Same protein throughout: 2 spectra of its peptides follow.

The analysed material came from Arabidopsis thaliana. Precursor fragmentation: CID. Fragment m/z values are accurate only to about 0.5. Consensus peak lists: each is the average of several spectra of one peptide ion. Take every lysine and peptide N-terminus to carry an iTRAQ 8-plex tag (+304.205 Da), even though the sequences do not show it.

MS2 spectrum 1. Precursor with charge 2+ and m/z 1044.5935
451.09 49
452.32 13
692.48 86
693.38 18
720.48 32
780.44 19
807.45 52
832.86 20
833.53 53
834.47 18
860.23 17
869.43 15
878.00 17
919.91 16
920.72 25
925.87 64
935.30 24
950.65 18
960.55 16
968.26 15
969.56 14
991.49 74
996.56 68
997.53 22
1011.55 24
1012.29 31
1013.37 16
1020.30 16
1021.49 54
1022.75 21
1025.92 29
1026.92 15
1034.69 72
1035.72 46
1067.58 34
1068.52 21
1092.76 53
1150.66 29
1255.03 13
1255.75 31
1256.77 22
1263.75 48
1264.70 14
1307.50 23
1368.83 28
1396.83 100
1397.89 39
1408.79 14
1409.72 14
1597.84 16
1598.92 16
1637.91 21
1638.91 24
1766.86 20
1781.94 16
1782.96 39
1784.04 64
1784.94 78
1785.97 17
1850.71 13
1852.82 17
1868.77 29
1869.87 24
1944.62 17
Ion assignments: 451.09 (y1 +K), 692.48 (y3 +LQ), 807.45 (y4 +D), 920.72 (y5 +I), 1021.49 (y6 +T), 1092.76 (y7 +A), 1255.75 (y8 +Y), 1368.83 (y9 +L), 1597.84 (y11 +TQ), 720.48 (b4), 833.53 (b5 +L), 996.56 (b6 +Y), 1067.58 (b7 +A), 1396.83 (b10 +TID), 1637.91 (b12 +LQ), 1150.66 (b8-18), 1263.75 (b9-18), 693.38 (y3 iso1), 834.47 (b5 iso1), 997.53 (b6 iso1), 1068.52 (b7 iso1), 1256.77 (y8 iso1), 1397.89 (b10 iso1), 1598.92 (y11 iso1), 1638.91 (b12 iso1)
Interpretation: GETQLYATIDLQK
Reliability: firm
Could also be: none found

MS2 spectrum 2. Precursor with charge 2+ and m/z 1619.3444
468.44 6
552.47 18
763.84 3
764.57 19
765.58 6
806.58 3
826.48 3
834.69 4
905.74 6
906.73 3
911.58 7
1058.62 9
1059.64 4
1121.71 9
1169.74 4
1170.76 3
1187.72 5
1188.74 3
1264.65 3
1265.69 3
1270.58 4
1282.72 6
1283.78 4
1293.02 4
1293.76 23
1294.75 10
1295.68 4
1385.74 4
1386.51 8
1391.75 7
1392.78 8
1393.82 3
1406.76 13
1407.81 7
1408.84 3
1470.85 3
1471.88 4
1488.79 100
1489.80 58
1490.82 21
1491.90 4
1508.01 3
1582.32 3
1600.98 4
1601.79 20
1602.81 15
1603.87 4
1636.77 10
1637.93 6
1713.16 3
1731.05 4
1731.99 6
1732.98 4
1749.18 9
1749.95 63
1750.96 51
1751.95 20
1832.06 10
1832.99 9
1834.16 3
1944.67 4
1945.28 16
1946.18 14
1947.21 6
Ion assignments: 552.47 (y2 +TK), 764.57 (y4 +PD), 911.58 (y5 +F), 1058.62 (y6 +F), 1187.72 (y7 +E), 1391.75 (y9 +GF), 1488.79 (y10 +P), 1601.79 (y11 +L), 1731.05 (y12 +E), 1832.06 (y13 +T), 1945.28 (y14 +I), 1385.74 (y23(2+)), 468.44 (b1 +Y), 834.69 (b5), 905.74 (b6 +A), 1121.71 (b8 +SE), 1293.76 (b10 +GD), 1406.76 (b11 +I), 1636.77 (b13 +TE), 1749.95 (b14 +L), 1169.74 (y7-18), 1470.85 (y10-18), 1471.88 (y10-17), 1731.99 (b14-18), 806.58 (a5), 765.58 (y4 iso1), 906.73 (b6 iso1), 1059.64 (y6 iso1), 1188.74 (y7 iso1), 1294.75 (b10 iso1), 1392.78 (y9 iso1), 1407.81 (b11 iso1), 1489.80 (y10 iso1), 1602.81 (y11 iso1), 1637.93 (b13 iso1), 1750.96 (b14 iso1), 1832.99 (y13 iso1), 1946.18 (y14 iso1)
Interpretation: YPIGVASEGDITELPGFEFFPDTK
Reliability: firm
Could also be: none found

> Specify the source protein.
Phospholipase D alpha 1 (PLDALPHA1, Q38882).

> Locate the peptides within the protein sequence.
GETQLYATIDLQK (46-58), YPIGVASEGDITELPGFEFFPDTK (770-793).

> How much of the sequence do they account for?
In residues: 37 of 810, or 5%.